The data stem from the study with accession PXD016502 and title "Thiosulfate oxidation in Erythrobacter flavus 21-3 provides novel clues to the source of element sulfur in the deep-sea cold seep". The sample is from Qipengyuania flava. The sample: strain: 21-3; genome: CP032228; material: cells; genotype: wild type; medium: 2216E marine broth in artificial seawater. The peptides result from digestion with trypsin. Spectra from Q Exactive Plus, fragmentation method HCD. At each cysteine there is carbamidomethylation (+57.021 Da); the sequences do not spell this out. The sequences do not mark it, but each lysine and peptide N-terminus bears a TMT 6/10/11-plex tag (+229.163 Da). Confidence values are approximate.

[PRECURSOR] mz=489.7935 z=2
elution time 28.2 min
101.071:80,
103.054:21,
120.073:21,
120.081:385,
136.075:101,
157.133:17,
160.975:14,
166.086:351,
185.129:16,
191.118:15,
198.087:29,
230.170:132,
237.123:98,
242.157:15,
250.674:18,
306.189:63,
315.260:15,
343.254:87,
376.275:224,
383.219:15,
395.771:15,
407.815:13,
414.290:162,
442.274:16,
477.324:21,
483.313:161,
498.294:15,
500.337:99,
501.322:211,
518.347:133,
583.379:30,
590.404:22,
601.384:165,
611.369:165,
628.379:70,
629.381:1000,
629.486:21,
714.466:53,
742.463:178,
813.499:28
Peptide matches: {"LASQLAF": "99%"}
Mods: only the fixed ones
Formula: C43[13C]4H76N9[15N]O12
Mass error: -2.5 ppm
Matched intensity: 77%
Bond coverage: 6 of 6
Residues the ladder does not order: none
Matched peaks: imm(Q) 101.07, imm(F) 120.08, int LA-CO 157.13, y1 166.09, int LA 185.13, intact tag 230.17, y2 237.12, a1 315.26, b1 343.25, b2 414.29, b3-H2O 483.31, b3 501.32, a4 601.38, b4-H2O 611.37, b4 629.38, a5 714.47, b5 742.46, b6 813.50